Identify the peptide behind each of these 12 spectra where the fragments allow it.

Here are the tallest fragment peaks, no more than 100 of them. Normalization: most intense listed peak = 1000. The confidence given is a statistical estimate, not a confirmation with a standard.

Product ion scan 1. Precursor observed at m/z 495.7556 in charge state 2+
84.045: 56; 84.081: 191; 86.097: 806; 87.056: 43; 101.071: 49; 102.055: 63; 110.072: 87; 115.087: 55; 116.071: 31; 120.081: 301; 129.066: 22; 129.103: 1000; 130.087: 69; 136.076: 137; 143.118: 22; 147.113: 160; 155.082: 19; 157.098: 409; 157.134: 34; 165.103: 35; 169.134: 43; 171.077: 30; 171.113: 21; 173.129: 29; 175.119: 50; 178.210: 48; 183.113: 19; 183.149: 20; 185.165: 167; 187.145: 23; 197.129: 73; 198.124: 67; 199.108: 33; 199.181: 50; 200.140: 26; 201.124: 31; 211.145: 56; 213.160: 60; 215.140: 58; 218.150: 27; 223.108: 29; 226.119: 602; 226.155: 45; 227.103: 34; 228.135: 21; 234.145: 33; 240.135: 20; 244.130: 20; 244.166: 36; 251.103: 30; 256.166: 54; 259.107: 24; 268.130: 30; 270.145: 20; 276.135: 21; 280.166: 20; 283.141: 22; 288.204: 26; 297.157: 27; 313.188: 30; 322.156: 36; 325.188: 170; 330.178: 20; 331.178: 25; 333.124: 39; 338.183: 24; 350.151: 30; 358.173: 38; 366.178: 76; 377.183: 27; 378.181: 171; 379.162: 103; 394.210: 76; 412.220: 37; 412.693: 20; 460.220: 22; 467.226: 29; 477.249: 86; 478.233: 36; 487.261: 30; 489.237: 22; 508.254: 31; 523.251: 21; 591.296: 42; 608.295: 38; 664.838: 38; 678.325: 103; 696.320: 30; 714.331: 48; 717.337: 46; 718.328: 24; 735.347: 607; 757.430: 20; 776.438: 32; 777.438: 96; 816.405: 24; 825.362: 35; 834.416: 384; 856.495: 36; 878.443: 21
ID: (+42.01)-IVGSNVC(+57.02)AK picked at isotope +1
Estimated confidence: very likely, 90%
Identified fragments:
- 84.081: K-NH3 immonium
- 86.097: L/I immonium
- 87.056: N immonium
- 129.103: y1-H2O
- 130.087: y1-NH3
- 147.113: y1
- 200.140: y2-H2O
- 201.124: y2-NH3
- 218.150: y2
- 226.119: int. VGS-H2O
- 244.130: int. VGS
- 259.107: int. GSN
- 358.173: int. VGSN
- 378.181: y3
- 460.220: y4-NH3
- 477.249: y4
- 591.296: y5
- 678.325: y6
- 717.337: y7-H2O
- 718.328: y7-H2O iso1
- 735.347: y7
- 816.405: y8-H2O
- 834.416: y8

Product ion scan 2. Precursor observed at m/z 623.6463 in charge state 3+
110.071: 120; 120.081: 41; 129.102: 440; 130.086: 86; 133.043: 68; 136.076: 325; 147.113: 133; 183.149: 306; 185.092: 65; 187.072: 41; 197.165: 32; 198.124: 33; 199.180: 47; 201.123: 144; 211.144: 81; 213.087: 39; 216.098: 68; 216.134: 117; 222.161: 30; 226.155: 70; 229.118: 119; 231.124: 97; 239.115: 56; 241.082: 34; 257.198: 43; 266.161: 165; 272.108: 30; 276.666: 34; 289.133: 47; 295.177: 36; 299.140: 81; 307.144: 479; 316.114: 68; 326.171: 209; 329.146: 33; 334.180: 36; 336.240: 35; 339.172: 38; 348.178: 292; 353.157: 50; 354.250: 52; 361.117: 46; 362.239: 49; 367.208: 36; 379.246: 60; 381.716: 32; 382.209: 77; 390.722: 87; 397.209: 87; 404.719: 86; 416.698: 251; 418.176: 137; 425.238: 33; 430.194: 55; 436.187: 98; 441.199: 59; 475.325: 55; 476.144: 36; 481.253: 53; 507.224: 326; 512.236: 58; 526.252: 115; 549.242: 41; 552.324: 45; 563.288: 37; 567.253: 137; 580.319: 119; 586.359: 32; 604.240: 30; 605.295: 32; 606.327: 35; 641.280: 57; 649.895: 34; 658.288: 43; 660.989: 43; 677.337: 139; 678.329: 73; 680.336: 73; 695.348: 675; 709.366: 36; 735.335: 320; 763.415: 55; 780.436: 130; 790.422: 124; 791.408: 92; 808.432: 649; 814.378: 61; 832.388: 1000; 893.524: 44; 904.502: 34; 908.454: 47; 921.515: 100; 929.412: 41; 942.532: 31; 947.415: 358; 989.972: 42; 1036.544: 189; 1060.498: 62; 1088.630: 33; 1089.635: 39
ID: KHTNVDIIDPLDAEC(+57.02)K picked at isotope +1
Estimated confidence: near certain, 99%
Identified fragments:
- 110.071: H immonium
- 129.102: y1-H2O
- 130.086: y1-NH3
- 133.043: C(cam) immonium
- 147.113: y1
- 183.149: int. PL-CO
- 185.092: int. DP-CO
- 187.072: int. DA
- 201.123: int. DI-CO
- 211.144: int. PL
- 213.087: int. DP
- 216.098: int. TN
- 229.118: int. DI
- 239.115: int. HT
- 266.161: b2
- 289.133: y2-H2O
- 307.144: y2
- 316.114: int. DAE
- 326.171: int. IDP
- 329.146: int. NVD
- 339.172: b6-H2O(2+)
- 348.178: b6(2+)
- 353.157: int. HTN
- 361.117: int. AEC(+57.02)
- 367.208: b3
- 397.209: int. PLDA
- 404.719: b7(2+)
- 416.698: y7(2+)
- 418.176: y3-H2O
- 430.194: int. TNVD
- 436.187: y3
- 441.199: int. DPLD
- 476.144: int. DAEC(+57.02)
- 481.253: b4
- 507.224: y4
- 526.252: int. PLDAE
- 552.324: a5
- 580.319: b5
- 604.240: y5-H2O
- 677.337: b6-H2O
- 678.329: b6-H2O iso1
- 695.348: b6
- 735.335: y6
- 780.436: a7
- 790.422: b7-H2O
- 791.408: b7-NH3
- 808.432: b7
- 814.378: y7-H2O
- 832.388: y7
- 893.524: a8
- 921.515: b8
- 929.412: y8-H2O
- 947.415: y8
- 1036.544: b9
- 1060.498: y9

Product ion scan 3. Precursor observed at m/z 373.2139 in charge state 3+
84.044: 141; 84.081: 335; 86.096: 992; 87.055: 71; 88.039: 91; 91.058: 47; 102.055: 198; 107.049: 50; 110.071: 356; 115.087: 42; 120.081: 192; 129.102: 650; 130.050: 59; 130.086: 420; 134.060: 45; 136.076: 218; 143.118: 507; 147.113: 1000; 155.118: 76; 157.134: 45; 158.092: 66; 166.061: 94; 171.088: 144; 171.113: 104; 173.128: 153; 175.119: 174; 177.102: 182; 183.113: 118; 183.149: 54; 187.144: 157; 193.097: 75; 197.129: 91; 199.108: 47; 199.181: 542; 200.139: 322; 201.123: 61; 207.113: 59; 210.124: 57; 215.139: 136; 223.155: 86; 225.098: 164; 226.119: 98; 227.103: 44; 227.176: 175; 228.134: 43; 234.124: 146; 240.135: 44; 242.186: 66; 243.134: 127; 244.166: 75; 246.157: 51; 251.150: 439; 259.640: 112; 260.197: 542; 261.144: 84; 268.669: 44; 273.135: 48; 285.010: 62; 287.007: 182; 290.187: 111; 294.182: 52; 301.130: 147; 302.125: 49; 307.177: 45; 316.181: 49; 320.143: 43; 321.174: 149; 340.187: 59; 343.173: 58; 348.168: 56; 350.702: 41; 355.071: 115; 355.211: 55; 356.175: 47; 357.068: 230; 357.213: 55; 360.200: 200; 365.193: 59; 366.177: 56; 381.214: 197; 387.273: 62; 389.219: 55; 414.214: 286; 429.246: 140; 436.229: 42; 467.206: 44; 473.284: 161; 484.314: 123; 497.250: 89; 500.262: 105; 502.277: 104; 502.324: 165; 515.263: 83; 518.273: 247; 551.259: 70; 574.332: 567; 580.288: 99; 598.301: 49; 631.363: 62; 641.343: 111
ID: none found

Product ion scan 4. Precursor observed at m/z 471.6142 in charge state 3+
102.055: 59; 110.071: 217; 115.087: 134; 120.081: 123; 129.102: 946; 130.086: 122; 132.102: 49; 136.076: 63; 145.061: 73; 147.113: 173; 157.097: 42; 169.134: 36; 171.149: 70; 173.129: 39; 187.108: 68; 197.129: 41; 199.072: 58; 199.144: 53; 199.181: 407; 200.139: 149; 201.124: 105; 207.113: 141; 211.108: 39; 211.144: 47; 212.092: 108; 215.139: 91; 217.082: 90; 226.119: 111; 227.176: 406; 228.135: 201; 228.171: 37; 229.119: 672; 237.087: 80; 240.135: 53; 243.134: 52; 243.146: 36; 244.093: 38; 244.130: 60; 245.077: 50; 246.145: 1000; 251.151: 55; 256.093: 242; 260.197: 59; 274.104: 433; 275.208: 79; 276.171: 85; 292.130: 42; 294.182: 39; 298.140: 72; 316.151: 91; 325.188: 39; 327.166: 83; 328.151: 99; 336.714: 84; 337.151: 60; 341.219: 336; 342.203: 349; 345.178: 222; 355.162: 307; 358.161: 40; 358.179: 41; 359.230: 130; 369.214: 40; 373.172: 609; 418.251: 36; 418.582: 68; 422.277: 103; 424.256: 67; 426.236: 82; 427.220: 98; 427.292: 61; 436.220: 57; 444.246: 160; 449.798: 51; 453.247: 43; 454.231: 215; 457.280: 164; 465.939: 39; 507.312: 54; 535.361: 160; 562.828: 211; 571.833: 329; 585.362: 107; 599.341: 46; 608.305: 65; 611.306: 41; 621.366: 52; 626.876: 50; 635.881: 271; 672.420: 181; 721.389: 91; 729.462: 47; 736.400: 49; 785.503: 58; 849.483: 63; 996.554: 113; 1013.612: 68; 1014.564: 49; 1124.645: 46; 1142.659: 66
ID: (+42.01)-VKEDLLHIFKK picked at isotope +1
Estimated confidence: near certain, 99%
Identified fragments:
- 102.055: E immonium
- 110.071: H immonium
- 120.081: F immonium
- 129.102: y1-H2O
- 130.086: y1-NH3
- 147.113: y1
- 275.208: y2
- 336.714: y5(2+)
- 422.277: y3
- 424.256: y10(3+)
- 449.798: y7(2+)
- 507.312: y8(2+)
- 535.361: y4
- 562.828: y9-H2O(2+)
- 571.833: y9(2+)
- 626.876: y10-H2O(2+)
- 635.881: y10(2+)
- 672.420: y5
- 785.503: y6
- 1013.612: y8
- 1124.645: y9-H2O
- 1142.659: y9

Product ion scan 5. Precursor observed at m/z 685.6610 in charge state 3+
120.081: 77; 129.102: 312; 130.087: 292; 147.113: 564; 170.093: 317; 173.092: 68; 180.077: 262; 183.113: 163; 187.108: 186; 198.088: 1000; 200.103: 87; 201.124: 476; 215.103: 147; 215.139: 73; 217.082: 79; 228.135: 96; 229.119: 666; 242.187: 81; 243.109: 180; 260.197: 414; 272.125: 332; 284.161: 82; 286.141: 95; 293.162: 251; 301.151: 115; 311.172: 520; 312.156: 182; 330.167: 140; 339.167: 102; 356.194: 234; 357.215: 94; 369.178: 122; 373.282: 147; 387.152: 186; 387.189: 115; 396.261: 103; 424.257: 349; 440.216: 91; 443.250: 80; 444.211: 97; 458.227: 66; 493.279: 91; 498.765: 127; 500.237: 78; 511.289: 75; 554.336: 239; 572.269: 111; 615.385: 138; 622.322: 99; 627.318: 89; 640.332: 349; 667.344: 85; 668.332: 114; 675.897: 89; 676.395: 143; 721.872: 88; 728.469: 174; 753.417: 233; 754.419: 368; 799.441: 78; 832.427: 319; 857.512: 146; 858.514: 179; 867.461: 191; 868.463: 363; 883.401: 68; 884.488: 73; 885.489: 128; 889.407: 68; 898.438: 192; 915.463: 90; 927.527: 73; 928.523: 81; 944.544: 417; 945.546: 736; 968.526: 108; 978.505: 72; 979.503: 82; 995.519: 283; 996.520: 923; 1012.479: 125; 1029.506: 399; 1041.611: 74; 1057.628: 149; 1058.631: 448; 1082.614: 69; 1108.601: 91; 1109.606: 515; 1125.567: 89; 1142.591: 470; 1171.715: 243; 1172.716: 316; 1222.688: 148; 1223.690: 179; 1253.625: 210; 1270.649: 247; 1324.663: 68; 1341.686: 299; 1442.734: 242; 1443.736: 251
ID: unassigned

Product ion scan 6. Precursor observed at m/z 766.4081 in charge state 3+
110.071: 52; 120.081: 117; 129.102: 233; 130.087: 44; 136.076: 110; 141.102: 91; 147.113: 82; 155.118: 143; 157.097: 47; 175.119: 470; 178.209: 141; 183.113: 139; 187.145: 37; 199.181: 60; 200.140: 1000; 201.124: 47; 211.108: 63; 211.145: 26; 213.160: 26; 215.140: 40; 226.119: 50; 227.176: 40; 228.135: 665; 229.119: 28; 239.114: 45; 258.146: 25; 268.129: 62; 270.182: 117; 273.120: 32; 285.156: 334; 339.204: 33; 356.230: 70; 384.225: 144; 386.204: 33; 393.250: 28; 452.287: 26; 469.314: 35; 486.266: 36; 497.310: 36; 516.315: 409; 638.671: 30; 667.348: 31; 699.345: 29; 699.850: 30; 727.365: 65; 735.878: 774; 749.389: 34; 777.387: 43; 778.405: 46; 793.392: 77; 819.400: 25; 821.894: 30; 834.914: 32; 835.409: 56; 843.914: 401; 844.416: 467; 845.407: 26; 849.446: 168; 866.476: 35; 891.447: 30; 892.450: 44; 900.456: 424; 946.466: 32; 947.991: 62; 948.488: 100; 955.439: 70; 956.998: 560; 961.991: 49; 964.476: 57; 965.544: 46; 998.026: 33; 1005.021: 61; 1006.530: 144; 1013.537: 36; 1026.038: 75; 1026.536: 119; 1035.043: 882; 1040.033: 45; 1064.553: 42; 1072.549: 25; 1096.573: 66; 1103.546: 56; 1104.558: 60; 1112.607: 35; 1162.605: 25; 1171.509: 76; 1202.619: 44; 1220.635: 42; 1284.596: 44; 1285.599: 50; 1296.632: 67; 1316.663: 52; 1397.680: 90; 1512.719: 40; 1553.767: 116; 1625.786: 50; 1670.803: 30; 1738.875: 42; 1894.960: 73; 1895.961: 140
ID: NIGVLITDHNVRDAFDIIDR picked at isotope +1
Estimated confidence: very likely, 90%
Identified fragments:
- 110.071: H immonium
- 120.081: F immonium
- 129.102: int. GV-CO
- 157.097: int. GV
- 175.119: y1
- 187.145: int. IT-CO
- 199.181: int. LI-CO
- 200.140: a2
- 201.124: int. DI-CO
- 211.108: b2-NH3
- 213.160: int. VL
- 215.140: int. IT
- 227.176: int. LI
- 228.135: b2
- 229.119: int. DI
- 268.129: b3-NH3
- 270.182: int. IGV
- 273.120: y2-NH3
- 285.156: b3
- 356.230: a4
- 384.225: b4
- 386.204: y3-NH3
- 469.314: a5
- 497.310: b5
- 516.315: y4
- 667.348: y11(2+)
- 727.365: y12-NH3(2+)
- 735.878: y12(2+)
- 778.405: y6
- 793.392: y13(2+)
- 834.914: y14-H2O(2+)
- 835.409: y14-NH3(2+)
- 843.914: y14(2+)
- 844.416: y14(2+) iso1
- 849.446: y7
- 891.447: y15-H2O(2+)
- 900.456: y15(2+)
- 947.991: y16-H2O(2+)
- 948.488: y16-NH3(2+)
- 956.998: y16(2+)
- 964.476: y8
- 998.026: y17-NH3(2+)
- 1006.530: y17(2+)
- 1026.038: y18-H2O(2+)
- 1026.536: y18-NH3(2+)
- 1035.043: y18(2+)
- 1103.546: y9-NH3
- 1104.558: y9-NH3 iso1
- 1202.619: y10-NH3
- 1316.663: y11-NH3
- 1895.961: y16-NH3

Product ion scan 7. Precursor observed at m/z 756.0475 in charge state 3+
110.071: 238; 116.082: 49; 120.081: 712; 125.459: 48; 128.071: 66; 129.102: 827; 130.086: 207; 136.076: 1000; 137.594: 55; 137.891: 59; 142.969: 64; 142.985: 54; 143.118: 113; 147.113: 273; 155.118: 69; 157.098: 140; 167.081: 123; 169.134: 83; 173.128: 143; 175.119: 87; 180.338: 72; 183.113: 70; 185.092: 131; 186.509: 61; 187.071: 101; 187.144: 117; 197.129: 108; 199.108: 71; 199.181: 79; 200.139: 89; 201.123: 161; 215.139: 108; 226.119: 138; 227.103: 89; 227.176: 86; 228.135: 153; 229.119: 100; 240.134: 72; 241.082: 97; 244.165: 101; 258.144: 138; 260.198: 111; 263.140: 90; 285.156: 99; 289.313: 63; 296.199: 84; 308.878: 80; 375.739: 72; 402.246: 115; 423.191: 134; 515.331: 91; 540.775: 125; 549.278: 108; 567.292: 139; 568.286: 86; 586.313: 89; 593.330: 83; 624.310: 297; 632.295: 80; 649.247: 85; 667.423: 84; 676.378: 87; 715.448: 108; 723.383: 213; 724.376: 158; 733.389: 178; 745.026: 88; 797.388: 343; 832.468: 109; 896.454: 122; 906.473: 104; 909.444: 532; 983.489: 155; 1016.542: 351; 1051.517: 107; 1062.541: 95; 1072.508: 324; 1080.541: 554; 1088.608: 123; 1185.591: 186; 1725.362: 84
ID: AHASTVGVADYLPSVGGFLM(+15.99)EK picked at isotope +1
Estimated confidence: near certain, 99%
Identified fragments:
- 110.071: H immonium
- 120.081: F immonium
- 129.102: y1-H2O
- 130.086: y1-NH3
- 136.076: Y immonium
- 147.113: y1
- 157.098: int. VG
- 167.081: int. PS-H2O
- 173.128: int. TV-CO
- 183.113: int. TV-H2O
- 185.092: int. PS
- 187.071: int. AD
- 201.123: int. TV
- 228.135: int. GVA
- 258.144: y2-H2O
- 423.191: y3
- 540.775: y10(2+)
- 549.278: b6-H2O
- 567.292: b6
- 568.286: b6 iso1
- 624.310: b7
- 723.383: b8
- 724.376: b8 iso1
- 733.389: y7-CH4SO
- 797.388: y7
- 832.468: y8-CH4SO
- 896.454: y8
- 909.444: b10
- 983.489: y9
- 1016.542: y10-CH4SO
- 1072.508: b11
- 1080.541: y10
- 1185.591: b12

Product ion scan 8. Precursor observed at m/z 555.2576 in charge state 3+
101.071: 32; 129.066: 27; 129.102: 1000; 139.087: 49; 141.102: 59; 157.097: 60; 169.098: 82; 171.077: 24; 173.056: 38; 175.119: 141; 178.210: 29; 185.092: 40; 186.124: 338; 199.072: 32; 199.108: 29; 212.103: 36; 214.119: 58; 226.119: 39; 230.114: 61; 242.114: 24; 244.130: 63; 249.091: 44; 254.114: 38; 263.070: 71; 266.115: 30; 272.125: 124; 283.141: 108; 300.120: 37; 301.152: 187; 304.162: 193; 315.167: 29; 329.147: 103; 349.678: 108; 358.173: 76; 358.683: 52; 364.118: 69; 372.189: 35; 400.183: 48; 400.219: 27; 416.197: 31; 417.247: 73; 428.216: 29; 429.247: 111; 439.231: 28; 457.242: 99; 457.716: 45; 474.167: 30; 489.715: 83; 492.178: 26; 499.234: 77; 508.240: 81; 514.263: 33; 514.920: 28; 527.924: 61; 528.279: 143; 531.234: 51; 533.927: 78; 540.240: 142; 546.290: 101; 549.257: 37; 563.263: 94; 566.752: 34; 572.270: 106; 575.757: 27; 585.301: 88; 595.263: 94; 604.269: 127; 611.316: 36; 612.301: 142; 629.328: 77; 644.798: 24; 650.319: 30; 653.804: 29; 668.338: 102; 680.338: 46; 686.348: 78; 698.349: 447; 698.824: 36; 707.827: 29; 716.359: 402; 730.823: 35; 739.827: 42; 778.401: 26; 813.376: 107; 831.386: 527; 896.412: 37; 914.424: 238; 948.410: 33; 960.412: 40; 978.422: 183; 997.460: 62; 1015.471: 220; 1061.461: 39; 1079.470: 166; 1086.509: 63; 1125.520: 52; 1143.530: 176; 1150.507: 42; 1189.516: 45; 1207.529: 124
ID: no peptide assigned

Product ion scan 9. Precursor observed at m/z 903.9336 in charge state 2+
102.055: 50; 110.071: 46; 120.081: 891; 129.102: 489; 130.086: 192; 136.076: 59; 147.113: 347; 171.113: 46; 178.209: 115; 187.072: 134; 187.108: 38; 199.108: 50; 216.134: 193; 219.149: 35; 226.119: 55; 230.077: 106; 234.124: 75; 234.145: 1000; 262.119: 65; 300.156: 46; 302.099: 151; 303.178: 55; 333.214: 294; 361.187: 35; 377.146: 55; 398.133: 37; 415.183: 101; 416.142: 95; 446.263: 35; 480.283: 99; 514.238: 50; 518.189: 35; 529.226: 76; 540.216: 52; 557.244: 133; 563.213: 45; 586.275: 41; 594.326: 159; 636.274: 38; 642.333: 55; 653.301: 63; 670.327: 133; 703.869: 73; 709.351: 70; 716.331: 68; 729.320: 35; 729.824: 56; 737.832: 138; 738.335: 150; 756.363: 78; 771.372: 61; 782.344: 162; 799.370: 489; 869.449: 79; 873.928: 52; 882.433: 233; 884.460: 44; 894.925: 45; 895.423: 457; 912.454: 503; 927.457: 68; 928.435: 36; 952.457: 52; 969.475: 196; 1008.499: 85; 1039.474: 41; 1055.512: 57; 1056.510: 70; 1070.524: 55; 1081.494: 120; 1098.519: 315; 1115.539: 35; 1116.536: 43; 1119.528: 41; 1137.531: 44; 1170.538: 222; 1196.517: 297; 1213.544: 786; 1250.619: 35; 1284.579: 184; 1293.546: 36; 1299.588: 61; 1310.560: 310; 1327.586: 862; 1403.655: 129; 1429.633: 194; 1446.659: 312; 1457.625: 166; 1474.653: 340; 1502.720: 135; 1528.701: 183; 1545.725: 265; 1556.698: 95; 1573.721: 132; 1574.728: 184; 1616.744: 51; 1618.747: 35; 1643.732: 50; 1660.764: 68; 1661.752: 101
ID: (+42.01)-N(+0.98)QDRIELGEDNFVSK
Estimated confidence: very likely, 90%
Could also be: (+42.01)-NQ(+0.98)DRIELGEDNFVSK [long shot, 10%]
The doubt is over which residue is modified.
Identified fragments (top candidate):
- 102.055: E immonium
- 120.081: F immonium
- 129.102: y1-H2O
- 130.086: y1-NH3
- 147.113: y1
- 171.113: int. LG
- 187.072: int. GE
- 187.108: int. VS
- 216.134: y2-H2O
- 230.077: int. DN
- 234.124: int. NF-CO
- 234.145: y2
- 262.119: int. NF
- 300.156: int. ELG
- 302.099: int. GED
- 333.214: y3
- 361.187: int. NFV
- 377.146: int. DNF
- 415.183: int. LGED
- 416.142: int. GEDN
- 480.283: y4
- 540.216: b4-NH3
- 557.244: b4
- 594.326: y5
- 642.333: a5
- 653.301: b5-NH3
- 670.327: b5
- 703.869: y12(2+)
- 709.351: y6
- 729.320: b12-NH3(2+)
- 729.824: b12-NH3(2+) iso1
- 737.832: b12(2+)
- 738.335: b12(2+) iso1
- 771.372: a6
- 782.344: b6-NH3
- 799.370: b6
- 884.460: a7
- 894.925: precursor-H2O(2+)
- 895.423: y8
- 912.454: b7
- 952.457: b8-NH3
- 969.475: b8
- 1008.499: y9
- 1070.524: a9
- 1081.494: b9-NH3
- 1098.519: b9
- 1119.528: y10-H2O
- 1137.531: y10
- 1196.517: b10-NH3
- 1213.544: b10
- 1250.619: y11
- 1299.588: a11
- 1310.560: b11-NH3
- 1327.586: b11
- 1446.659: a12
- 1457.625: b12-NH3
- 1474.653: b12
- 1545.725: a13
- 1556.698: b13-NH3
- 1573.721: b13
- 1574.728: b13 iso1
- 1643.732: b14-NH3
- 1660.764: b14
- 1661.752: b14 iso1

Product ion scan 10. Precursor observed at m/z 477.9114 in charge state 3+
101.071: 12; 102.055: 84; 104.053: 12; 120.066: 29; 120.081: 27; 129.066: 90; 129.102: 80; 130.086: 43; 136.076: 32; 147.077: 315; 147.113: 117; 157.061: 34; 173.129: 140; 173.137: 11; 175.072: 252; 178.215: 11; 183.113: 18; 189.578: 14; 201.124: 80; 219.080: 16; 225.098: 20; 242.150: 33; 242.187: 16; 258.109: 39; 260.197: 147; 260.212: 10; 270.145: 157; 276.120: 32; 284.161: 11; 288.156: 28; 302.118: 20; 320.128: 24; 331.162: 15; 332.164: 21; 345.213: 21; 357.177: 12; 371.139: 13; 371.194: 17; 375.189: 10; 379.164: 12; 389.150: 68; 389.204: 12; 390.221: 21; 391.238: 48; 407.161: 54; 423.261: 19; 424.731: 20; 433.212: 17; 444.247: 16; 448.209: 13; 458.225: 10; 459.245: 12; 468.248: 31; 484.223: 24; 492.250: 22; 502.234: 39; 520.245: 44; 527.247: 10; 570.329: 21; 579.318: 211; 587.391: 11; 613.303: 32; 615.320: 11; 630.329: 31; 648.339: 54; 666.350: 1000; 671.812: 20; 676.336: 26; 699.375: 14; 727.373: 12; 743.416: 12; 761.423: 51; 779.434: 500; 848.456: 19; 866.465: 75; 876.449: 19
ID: no peptide assigned

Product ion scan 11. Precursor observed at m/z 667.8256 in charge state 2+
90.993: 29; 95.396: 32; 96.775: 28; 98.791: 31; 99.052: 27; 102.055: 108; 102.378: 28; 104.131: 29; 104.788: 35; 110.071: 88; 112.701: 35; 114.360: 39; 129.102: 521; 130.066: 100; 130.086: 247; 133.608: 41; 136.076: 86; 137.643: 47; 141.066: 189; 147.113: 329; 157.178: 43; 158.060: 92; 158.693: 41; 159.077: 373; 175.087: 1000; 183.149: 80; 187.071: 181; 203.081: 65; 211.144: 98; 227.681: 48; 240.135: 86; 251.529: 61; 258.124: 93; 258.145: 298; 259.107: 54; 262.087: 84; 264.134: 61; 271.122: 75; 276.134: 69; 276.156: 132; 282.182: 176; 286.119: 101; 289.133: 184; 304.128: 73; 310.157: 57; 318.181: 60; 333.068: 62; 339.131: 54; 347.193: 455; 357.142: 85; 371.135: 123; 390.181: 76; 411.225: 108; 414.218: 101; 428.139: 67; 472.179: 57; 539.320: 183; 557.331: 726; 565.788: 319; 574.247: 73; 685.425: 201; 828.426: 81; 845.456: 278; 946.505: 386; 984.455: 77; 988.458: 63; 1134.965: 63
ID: no confident match

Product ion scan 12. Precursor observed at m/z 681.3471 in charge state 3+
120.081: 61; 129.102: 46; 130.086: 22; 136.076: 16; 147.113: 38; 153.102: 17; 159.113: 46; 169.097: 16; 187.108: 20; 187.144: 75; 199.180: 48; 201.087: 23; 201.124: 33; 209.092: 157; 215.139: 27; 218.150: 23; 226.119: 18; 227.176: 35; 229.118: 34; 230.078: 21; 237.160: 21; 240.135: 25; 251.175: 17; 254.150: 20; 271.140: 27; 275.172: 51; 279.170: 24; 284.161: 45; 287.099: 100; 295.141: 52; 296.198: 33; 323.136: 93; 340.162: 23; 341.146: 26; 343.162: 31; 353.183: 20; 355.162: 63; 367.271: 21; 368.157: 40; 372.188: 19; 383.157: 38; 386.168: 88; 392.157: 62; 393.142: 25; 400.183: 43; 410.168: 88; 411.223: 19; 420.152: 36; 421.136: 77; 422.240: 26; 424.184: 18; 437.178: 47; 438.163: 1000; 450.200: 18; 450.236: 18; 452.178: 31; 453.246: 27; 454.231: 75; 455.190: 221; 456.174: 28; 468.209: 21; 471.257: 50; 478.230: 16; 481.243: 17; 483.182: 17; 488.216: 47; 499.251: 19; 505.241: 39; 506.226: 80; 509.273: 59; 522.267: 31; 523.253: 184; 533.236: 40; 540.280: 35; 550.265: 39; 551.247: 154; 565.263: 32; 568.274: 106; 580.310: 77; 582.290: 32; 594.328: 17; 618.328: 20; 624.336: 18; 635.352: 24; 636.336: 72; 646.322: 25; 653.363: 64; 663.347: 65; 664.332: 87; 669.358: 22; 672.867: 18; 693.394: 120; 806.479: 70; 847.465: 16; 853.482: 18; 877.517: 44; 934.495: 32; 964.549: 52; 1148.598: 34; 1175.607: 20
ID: no peptide assigned

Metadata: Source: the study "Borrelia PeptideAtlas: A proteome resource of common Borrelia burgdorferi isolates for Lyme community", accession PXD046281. The sample derives from Borreliella burgdorferi.